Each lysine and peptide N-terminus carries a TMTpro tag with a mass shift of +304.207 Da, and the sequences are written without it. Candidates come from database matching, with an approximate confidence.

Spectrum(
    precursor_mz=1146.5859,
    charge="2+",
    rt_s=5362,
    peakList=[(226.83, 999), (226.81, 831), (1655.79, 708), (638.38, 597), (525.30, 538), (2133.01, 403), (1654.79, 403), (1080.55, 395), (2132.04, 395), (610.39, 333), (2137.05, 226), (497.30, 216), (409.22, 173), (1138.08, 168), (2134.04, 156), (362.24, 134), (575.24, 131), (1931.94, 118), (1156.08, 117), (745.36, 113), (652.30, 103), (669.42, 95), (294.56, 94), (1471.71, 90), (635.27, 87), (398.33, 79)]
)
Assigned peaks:
b1	362.24
y3	409.22
a2	497.30
b2	525.30
internal PSFQD	575.24
a3	610.39
y5-NH3	635.27
b3	638.38
y5	652.30
y9	1080.55
p-NH3^2	1138.08
y14	1654.79
y14 M+1	1655.79
Best match: GYLPSFQDMLAINEAYR, highly likely
Calculated monoisotopic mass: 2291.1581 Da
Explained intensity: 52%
Cleavages seen: 6 of 16
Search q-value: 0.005
Order not fixed by the main ion series: P4-D8, M9-I12, N13-E14, A15-R17

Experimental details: Taxon: Bdellovibrio bacteriovorus HD100. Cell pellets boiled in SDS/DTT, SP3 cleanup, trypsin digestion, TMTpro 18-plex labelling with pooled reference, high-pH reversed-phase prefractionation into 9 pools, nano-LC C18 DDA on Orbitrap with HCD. The peptides result from digestion with trypsin. The spectra were recorded on Orbitrap Fusion Lumos.